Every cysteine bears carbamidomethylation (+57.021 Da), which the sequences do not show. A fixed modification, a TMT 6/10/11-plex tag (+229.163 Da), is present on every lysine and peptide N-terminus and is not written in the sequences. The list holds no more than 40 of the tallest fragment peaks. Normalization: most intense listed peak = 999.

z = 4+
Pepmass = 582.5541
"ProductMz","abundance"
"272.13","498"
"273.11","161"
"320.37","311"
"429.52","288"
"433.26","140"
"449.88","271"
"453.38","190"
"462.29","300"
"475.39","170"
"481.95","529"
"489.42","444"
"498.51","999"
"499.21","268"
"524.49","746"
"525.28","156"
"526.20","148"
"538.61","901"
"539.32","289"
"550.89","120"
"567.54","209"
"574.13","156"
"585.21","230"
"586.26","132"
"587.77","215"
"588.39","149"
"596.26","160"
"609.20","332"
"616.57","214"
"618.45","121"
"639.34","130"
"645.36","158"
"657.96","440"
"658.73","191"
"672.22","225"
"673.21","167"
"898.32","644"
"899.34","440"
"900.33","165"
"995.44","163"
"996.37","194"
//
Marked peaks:
272.13 y2 +PR
585.21 y5 +PSE
672.22 y6 +S
898.32 y8 +PE
449.88 y8++
995.44 y9 +P
498.51 y9++
453.38 b6++
481.95 b7++ +G
587.77 b9++ +LV
616.57 b10++ +G
639.34 b4-H3PO4
320.37 b4-H3PO4++
489.42 b8-H3PO4++
567.54 b10-H3PO4++
657.96 b11-H2O++
596.26 a3
538.61 b8++ or b9-H3PO4++
899.34 y8 iso1
Match: RAS[Phospho]LPAGLVGTPPESPSEPR
Est. probability: 99%
Modifications: phosphorylation on S3; Chemical formula: C95[13C]4H165N27[15N]O34P; Error: -0.5 ppm; Cleavages seen: 9 of 19; From protein: Paralemmin-3 (PALM3, A6NDB9); Taxon: Homo sapiens; Measured neutral mass: 2326.187 Da; Order taken from the database: R1-A6, L8-V9, P13-E14, P16-E18, P19-R20

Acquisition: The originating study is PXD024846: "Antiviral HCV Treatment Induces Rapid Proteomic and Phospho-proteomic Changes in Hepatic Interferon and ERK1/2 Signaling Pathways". Species sampled: Homo sapiens. Conditions of this sample: material: liver biopsy; clinical group: chronic hepatitis C virus infection; treatment: before and after direct-acting antiviral therapy mixed in TMT plex. Instrument | Orbitrap Fusion. Expect fragment mass errors of up to 0.5 m/z.